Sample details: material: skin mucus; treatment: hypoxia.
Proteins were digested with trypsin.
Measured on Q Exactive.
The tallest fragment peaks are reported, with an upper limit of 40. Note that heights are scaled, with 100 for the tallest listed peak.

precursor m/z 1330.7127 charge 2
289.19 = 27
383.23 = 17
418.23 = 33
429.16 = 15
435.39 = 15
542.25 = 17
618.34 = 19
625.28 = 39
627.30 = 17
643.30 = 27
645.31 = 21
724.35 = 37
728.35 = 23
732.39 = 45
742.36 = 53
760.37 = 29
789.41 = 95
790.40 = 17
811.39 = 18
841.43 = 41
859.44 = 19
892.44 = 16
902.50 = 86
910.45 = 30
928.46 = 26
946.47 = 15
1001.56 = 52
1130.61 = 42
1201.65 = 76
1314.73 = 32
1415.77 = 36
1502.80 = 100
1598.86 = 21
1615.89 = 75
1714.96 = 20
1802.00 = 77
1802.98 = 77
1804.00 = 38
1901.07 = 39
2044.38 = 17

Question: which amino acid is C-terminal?
Lysine, K.

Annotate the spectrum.
  289.19 y3
  418.23 y4
  542.25 b5-H2O
  618.34 y6
  643.30 b6-H2O
  732.39 y7
  742.36 b7-H2O
  760.37 b7
  789.41 y8
  841.43 b8-H2O
  859.44 b8
  902.50 y9
  928.46 b9-H2O
  946.47 b9
  1001.56 y10
  1130.61 y11
  1201.65 y12
  1314.73 y13
  1415.77 y14
  1502.80 y15
  1598.86 y16-NH3
  1615.89 y16
  1714.96 y17
  1802.00 y18
  1901.07 y19

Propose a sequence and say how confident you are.
* TLSEETVVSVLSTLAEVLGNSLEAAK (confidence 99%)

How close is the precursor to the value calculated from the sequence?
The calculated value is m/z 1330.7157, and the resulting error is -2.2 ppm.

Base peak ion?
Peak m/z 1502.80 -> y15: the last 15 residues (STLAEVLGNSLEAAK), charge 1+.

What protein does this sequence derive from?
Catenin delta 1 (CTNND1, A0A671UYA2), residues 750 to 775.

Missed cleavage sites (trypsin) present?
No site was missed.